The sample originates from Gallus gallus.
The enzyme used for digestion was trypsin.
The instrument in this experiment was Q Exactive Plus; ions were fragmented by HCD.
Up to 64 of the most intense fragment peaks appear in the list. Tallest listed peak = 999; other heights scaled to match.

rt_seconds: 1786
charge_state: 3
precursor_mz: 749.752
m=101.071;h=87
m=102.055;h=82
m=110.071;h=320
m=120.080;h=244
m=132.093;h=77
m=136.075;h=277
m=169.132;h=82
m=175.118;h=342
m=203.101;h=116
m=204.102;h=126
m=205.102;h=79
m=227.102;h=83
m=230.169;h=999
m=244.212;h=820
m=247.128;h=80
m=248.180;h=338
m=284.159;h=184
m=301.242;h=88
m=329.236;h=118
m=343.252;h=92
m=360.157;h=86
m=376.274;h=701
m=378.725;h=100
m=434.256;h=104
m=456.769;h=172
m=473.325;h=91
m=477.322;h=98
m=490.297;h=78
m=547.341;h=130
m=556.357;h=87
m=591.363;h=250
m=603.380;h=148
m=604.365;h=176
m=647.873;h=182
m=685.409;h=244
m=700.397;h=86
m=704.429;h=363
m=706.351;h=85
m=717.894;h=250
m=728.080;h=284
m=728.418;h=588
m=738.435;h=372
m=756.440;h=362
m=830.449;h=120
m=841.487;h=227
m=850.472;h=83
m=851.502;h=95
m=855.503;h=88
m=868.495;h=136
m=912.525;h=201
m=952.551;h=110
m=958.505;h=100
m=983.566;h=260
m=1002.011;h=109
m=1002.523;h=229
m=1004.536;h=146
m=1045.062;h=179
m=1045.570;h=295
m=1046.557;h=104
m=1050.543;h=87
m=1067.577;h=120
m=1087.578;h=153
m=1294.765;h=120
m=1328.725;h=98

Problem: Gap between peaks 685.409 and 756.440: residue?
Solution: The peaks are 71.031 apart, matching alanine (A) with residue mass 71.037.

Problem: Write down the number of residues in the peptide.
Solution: Length: 18 residues.

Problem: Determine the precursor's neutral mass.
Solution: Using (m/z − 1.00728) × 3, the mass is 2246.234 Da.

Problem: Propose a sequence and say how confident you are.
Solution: [+229.1629]-VLNEAVGALM[+15.9949]YHTITLTR
Reliability: 0.99

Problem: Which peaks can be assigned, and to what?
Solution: imm. E 102.055 | imm. H 110.071 | imm. Y 136.075 | y1 175.118 | tag ion 230.169 | a1 301.242 | b1 329.236 | y4 490.297 | b3 556.357 | y5 603.380 | b4 685.409 | y6 704.429 | precursor-CH4SO 3+ 728.418 | b5-H2O 738.435 | b5 756.440 | y7 841.487 | b6 855.503 | b7 912.525 | b8 983.566 | y8 1004.536 | y9-CH4SO 1087.578 | y12-CH4SO 1328.725

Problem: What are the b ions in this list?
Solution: b1, b3, b4, b5, b6, b7 and b8.

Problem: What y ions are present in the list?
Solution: y1, y4, y5, y6, y7 and y8.

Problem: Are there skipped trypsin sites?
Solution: The peptide contains none.